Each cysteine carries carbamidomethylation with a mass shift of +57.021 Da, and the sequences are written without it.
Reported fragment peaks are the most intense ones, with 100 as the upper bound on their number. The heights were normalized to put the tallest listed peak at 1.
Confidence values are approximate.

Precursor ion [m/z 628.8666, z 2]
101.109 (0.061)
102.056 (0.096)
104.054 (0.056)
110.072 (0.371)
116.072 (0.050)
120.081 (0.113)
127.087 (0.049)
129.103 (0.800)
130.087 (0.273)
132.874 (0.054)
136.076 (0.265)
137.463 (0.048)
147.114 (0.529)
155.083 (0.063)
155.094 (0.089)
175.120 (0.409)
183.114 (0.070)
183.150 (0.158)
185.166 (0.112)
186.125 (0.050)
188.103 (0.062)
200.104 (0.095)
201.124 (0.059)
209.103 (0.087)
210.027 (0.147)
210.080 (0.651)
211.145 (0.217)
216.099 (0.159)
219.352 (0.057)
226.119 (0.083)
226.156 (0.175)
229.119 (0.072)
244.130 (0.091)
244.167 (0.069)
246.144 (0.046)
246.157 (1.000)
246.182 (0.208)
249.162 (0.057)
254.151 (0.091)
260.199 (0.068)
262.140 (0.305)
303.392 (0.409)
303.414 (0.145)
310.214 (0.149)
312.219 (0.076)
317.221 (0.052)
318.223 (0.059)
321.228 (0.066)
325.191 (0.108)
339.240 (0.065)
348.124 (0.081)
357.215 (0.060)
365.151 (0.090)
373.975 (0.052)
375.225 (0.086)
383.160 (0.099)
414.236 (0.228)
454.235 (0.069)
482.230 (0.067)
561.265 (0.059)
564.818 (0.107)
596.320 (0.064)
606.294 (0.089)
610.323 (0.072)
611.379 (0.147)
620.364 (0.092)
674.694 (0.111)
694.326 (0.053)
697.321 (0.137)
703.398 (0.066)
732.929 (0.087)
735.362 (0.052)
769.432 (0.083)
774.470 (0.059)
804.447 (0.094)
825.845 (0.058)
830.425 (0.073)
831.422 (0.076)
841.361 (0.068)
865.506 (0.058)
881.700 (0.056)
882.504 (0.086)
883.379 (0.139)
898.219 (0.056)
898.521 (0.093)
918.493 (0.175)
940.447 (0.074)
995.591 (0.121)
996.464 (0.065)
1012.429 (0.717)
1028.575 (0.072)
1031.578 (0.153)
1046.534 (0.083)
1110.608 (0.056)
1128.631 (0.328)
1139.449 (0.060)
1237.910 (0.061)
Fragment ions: y_1 +K = 147.114, y_2 +D = 262.140, y_3 +L = 375.225, y_6 +NTL = 703.398, y_7 +T = 804.447, y_8 +N = 918.493, y_9 +I = 1031.578, y_10 +P = 1128.631, y_10^2 = 564.818, b_2 +KP = 226.156, b_3 +I = 339.240, b_8 = 882.504, b_9 +L = 995.591, b_10 +D = 1110.608, y_1-18 = 129.103, y_1-17 = 130.087, y_2-18 = 244.130, y_3-18 = 357.215, b_3-18 = 321.228, a_1 = 101.109, internal PIN = 325.191
Leading candidate: KPINTNTLLDK
ID confidence: high, 99%
Precursor mass error: +4.0 ppm
Matched intensity: 28%
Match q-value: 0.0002

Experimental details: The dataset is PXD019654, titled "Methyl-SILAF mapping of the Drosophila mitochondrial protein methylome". The biological source of the sample is Drosophila melanogaster. enzyme=trypsin. MS2 fragmentation method: HCD.